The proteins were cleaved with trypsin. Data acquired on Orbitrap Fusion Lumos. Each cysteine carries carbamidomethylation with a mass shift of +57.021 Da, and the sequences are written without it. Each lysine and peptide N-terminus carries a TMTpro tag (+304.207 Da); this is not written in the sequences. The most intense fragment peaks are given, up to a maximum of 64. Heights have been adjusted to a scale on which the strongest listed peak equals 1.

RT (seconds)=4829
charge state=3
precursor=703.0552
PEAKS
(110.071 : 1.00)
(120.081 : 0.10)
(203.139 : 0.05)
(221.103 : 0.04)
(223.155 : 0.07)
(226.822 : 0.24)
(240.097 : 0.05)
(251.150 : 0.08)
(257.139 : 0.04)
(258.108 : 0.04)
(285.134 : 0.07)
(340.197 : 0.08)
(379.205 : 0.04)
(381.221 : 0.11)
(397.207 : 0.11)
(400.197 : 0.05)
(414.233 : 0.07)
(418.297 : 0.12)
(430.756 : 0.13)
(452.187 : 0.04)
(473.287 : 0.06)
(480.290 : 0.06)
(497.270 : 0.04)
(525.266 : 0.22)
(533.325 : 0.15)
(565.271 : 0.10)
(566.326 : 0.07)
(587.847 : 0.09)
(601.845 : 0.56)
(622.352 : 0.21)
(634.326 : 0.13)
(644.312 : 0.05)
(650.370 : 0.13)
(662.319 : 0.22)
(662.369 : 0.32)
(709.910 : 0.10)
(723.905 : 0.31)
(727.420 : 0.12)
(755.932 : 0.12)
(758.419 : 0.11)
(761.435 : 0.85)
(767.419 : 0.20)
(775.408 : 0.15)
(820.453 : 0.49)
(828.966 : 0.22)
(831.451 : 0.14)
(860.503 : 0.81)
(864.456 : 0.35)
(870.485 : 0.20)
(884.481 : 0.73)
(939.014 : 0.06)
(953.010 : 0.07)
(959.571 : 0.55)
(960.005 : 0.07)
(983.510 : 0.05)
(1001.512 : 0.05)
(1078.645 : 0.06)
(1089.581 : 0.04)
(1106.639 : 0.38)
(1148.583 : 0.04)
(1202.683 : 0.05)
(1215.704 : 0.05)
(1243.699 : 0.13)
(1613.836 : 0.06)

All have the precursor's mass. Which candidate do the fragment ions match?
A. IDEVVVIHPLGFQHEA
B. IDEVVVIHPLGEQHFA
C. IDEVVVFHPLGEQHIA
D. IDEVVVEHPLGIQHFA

Candidate C. Compare the matched b and y ions: 7 for A, 7 for B, 19 for C and 7 for D.

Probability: 0.99
What each peak is: 203.139 (y2), 340.197 (y3), 864.456 (y8), 1001.512 (y9), 1148.583 (y10), 418.297 (b1), 533.325 (b2), 662.369 (b3), 761.435 (b4), 860.503 (b5), 959.571 (b6), 1106.639 (b7), 1243.699 (b8), 622.352 (b8(2+)), 727.420 (b10(2+)), 755.932 (b11(2+)), 820.453 (b12(2+)), 884.481 (b13(2+)), 953.010 (b14(2+)), 983.510 (y9-H2O), 1078.645 (a7), 1215.704 (a8), 223.155 (HI-CO internal), 240.097 (EQ-H2O internal), 251.150 (HI internal), 257.139 (FH-CO internal), 258.108 (EQ internal), 285.134 (FH internal), 379.205 (QHI internal), 397.207 (PLGE internal), 452.187 (GEQH internal), 525.266 (PLGEQ internal), 110.071 (immonium H), 120.081 (immonium F)